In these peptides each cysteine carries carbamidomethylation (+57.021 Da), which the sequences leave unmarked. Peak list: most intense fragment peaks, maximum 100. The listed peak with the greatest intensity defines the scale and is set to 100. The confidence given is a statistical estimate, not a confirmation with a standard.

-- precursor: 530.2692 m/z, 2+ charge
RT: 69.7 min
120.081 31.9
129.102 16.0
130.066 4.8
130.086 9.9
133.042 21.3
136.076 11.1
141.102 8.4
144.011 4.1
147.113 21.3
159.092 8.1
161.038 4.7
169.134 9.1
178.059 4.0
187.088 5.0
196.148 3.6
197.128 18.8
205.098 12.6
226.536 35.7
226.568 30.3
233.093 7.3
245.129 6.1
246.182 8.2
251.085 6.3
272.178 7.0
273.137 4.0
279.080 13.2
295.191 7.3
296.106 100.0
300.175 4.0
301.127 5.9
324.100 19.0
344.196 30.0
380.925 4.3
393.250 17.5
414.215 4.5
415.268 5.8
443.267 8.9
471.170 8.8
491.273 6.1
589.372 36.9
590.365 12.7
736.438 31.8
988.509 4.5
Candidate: CYFPVFVK (0.99)
Mods: only the fixed ones
Calculated mass: 1058.5259 Da
Intensity explained: 67%
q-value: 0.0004
Protein match: Formamidase (FOMPIDRAFT_1063503, S8EV26)
Residues whose order the peaks leave open: C1-Y2, P4-V5
Fragment annotation: 120.081: imm(F); 129.102: y1-H2O+; 130.086: y1-NH3+; 133.042: a1+; 136.076: imm(Y); 147.113: y1+; 169.134: int(PV-CO); 197.128: int(PV); 245.129: int(FP); 246.182: y2+; 295.191: y5++; 296.106: a2+; 324.100: b2+; 344.196: int(FPV); 393.250: y3+; 443.267: int(PVFV); 471.170: b3+; 589.372: y5+; 736.438: y6+

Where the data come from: Sampled organism(s): Fomitopsis pinicola. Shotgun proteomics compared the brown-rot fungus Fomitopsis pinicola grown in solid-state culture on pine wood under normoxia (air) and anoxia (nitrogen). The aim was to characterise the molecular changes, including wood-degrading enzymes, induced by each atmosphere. The digestion used trypsin. Instrument for these spectra: Orbitrap Exploris 480.